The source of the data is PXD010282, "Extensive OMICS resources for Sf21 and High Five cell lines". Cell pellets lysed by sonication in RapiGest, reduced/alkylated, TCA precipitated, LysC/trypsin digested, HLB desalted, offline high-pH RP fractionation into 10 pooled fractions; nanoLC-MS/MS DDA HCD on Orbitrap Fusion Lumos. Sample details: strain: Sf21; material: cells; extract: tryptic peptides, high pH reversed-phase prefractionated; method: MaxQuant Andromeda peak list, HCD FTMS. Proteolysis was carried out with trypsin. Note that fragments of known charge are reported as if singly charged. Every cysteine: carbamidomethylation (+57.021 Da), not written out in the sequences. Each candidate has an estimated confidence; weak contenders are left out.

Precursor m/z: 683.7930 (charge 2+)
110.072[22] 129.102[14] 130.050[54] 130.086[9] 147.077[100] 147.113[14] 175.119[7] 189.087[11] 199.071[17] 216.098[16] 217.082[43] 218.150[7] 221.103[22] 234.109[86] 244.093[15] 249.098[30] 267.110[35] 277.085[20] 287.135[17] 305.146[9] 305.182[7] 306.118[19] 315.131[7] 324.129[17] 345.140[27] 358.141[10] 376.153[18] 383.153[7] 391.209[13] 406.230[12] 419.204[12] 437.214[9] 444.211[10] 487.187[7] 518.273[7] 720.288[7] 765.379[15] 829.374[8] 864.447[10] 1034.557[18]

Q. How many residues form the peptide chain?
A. The peptide has 13 residues.

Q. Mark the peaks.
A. 130.050 [y1-NH3] | 147.077 [y1] | 189.087 [a2] | 199.071 [b2-H2O] | 216.098 [y2-H2O] | 217.082 [b2] | 234.109 [y2] | 244.093 [int DGA] | 277.085 [int M(ox)E] | 287.135 [y3-H2O] | 305.146 [y3] | 315.131 [int DGAA] | 345.140 [b3] | 358.141 [int VM(ox)E-H2O] | 376.153 [int VM(ox)E] | 444.211 [b4] | 720.288 [b6]

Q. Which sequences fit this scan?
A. SEQVM(ox)EVDGAASQ, near certain

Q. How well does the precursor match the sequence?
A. The computed m/z is 683.7932; the error is therefore -0.3 ppm.

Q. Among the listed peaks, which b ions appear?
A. b2, b3, b4 and b6.

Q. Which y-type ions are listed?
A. y1, y2 and y3.

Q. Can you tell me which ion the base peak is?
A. It is y1 at m/z 147.077: the last residue (Q), charge 1+.